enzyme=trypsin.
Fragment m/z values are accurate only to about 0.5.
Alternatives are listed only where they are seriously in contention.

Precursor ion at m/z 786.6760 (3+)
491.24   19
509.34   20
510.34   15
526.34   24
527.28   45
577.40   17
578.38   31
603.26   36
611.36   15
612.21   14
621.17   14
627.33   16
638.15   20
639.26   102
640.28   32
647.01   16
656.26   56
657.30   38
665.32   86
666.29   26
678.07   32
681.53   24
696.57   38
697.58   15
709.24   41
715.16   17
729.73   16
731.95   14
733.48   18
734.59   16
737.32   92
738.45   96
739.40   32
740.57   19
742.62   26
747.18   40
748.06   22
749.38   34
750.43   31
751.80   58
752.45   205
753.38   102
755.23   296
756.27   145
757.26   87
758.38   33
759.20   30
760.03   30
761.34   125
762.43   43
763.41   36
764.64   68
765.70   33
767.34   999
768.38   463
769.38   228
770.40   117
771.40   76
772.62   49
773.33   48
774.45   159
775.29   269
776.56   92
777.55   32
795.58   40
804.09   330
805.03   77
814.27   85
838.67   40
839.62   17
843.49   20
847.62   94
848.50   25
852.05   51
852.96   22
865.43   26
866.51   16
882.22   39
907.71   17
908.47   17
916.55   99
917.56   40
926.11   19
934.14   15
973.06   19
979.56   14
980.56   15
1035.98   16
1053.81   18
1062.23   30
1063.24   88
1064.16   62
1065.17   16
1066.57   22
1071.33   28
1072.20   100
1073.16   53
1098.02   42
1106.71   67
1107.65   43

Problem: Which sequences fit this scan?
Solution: SQPTIENSM[Oxidation]NSSSNLSSSDSAAK
Probability correct: 0.90

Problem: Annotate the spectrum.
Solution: 804.09 b15++, 752.45 y8, 639.26 b6-NH3, 1072.20 y21++, 916.55 y18++, 738.45 b14-H2O++, 847.62 b16++, 1063.24 y21-H2O++, 665.32 y7, 656.26 b6, 527.28 b5, 640.28 b6-NH3 iso1, 578.38 y6, 666.29 y7 iso1, 865.43 y9, 1066.57 y11, 866.51 y9 iso1

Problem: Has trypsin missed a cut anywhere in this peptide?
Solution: It has none.

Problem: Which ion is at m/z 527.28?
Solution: It is b5 at m/z 527.28: the first 5 residues (SQPTI), charge 1+.